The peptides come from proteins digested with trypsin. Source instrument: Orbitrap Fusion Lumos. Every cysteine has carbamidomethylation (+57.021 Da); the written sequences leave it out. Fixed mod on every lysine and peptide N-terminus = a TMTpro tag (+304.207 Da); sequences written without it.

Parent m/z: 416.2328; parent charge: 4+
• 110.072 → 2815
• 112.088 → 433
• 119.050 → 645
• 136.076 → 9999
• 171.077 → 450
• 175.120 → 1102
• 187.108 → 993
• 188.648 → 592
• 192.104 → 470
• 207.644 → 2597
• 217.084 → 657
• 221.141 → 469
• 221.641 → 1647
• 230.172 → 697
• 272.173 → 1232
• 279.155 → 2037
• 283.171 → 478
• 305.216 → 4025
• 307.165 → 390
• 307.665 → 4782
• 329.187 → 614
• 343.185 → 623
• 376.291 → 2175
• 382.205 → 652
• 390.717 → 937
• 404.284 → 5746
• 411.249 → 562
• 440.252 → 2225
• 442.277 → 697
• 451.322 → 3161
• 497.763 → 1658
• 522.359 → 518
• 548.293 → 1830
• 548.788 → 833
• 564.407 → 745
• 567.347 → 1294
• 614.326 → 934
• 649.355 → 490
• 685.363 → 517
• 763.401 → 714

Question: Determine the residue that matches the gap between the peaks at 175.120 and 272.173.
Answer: Delta = 97.053; match: proline (P) (residue mass 97.053).

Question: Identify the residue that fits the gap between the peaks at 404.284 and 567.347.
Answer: The spacing of 163.063 matches tyrosine (Y), whose residue mass is 163.063.

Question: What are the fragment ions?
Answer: 110.07 imm(H) | 112.09 imm(R-NH3) | 136.08 imm(Y) | 175.12 y1 | 217.08 int TD | 272.17 y2 | 283.17 y4++ | 305.22 cleaved tag | 376.29 a1 | 382.21 y6-NH3++ | 390.72 y6++ | 404.28 b1 | 411.25 y3-NH3 | 440.25 y7++ | 497.76 y8++ | 548.29 y9++ | 567.35 b2 | 649.36 y5-NH3 | 763.40 y6-NH3

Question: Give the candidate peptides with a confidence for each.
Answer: VYTDVNTHRPR (prob. 99%)